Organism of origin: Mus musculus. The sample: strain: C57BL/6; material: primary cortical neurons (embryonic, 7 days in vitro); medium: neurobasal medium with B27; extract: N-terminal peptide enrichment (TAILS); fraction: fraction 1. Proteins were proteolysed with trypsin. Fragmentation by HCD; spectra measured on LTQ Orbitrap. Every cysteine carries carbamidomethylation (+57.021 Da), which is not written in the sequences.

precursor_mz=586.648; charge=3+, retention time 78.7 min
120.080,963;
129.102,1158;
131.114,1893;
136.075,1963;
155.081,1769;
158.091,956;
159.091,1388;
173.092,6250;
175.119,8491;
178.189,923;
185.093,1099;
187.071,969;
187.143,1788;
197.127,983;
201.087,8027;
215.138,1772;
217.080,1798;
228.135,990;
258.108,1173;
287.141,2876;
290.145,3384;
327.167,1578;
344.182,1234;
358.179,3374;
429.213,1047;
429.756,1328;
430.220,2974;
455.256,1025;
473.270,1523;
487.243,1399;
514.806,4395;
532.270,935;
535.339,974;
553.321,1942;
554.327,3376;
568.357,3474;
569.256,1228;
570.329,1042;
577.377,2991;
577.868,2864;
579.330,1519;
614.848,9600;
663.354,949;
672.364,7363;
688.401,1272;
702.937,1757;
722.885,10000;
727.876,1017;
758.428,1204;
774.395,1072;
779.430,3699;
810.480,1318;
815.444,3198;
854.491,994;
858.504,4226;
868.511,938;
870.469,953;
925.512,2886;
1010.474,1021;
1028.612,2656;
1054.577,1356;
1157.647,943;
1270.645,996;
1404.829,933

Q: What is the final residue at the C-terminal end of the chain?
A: Arginine (R).

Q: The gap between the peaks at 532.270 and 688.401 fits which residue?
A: Here the gap is 156.131, a match for lysine (K) with dimethylation with its residue mass of 156.126.

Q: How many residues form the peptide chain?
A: Residue count: 16.

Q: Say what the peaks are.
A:
m/z 175.119: y1
m/z 290.145: y2
m/z 532.270: y4
m/z 688.401: y5
m/z 858.504: y7
m/z 429.756: y7++
m/z 1028.612: y9
m/z 514.806: y9++
m/z 1157.647: y10
m/z 579.330: y10++
m/z 614.848: y11++
m/z 672.364: y12++
m/z 722.885: y13++
m/z 779.430: y14++
m/z 201.087: b2
m/z 158.091: y1-NH3
m/z 570.329: y10-H2O++
m/z 663.354: y12-H2O++
m/z 173.092: a2
m/z 187.071: int DA
m/z 187.143: int IT-CO
m/z 197.127: int IT-H2O
m/z 215.138: int IT
m/z 217.080: int TD
m/z 228.135: int GLG
m/z 258.108: int AEG
m/z 344.182: int EIT

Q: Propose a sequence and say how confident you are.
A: AEITDAEGLGLK[Dimethyl]LEDR 90%

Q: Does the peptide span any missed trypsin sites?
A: None.

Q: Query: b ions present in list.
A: b2.